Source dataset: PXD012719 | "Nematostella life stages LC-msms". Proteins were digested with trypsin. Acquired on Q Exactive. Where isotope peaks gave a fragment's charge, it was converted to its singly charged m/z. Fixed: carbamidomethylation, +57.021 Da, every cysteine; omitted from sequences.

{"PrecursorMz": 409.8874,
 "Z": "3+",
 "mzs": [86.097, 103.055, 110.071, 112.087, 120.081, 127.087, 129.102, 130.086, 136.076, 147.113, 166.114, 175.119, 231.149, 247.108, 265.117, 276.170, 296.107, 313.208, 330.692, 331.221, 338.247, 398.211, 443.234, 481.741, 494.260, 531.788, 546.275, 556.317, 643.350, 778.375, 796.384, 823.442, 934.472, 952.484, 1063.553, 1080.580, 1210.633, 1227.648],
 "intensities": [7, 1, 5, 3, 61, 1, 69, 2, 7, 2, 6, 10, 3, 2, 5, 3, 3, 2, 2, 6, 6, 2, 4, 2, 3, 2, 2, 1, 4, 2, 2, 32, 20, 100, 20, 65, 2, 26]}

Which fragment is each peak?
175.119: y1 +R
331.221: y2 +R
166.114: y2^2
330.692: y5^2 +SIE
823.442: y6 +Y
952.484: y7 +E
1080.580: y8 +K
276.170: b2 +FK
313.208: y2-H2O
443.234: y3-NH3
556.317: y4-NH3
643.350: y5-NH3
934.472: y7-H2O
1063.553: y8-NH3
531.788: y8-H2O^2
1227.648: p
86.097: immonium L/I
112.087: immonium R-NH3
120.081: immonium F
136.076: immonium Y

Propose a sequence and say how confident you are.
{"FKEYSIERR": "almost certain, 99%"}